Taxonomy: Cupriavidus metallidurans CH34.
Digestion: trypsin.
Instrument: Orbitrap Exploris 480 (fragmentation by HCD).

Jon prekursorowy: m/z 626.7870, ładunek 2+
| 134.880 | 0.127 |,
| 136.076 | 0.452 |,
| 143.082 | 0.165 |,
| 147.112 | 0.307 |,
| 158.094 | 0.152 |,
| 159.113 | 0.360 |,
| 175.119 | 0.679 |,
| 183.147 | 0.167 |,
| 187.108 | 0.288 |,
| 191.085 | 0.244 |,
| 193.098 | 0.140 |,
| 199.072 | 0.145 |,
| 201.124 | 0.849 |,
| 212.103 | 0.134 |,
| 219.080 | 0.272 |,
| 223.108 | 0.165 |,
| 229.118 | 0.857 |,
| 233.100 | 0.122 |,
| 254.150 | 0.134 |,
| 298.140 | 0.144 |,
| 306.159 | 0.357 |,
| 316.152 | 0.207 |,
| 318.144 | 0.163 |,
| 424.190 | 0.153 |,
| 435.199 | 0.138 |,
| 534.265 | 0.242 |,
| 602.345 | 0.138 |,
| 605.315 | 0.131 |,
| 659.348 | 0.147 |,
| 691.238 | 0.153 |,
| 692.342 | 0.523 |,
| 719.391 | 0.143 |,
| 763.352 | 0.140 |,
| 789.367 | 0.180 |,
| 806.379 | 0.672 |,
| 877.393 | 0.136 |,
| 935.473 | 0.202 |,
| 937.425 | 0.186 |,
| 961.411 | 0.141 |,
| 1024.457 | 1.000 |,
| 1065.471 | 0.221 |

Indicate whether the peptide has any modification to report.
The answer is no.

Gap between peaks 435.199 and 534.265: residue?
The gap is 99.066, which matches valine (V), residue mass 99.068.

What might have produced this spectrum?
1) VESMNGTVEMR [very strong, 99%]

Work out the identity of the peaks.
y1 at 175.119, y2 at 306.159, y3 at 435.199, y4 at 534.265, y6 at 692.342, y7 at 806.379, y8 at 937.425, y9 at 1024.457, b2 at 229.118, b3 at 316.152, y1-17 at 158.094, y7-17 at 789.367, b3-18 at 298.140, a2 at 201.124, int. SM-28 at 191.085, int. SM at 219.080

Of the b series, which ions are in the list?
b2 and b3.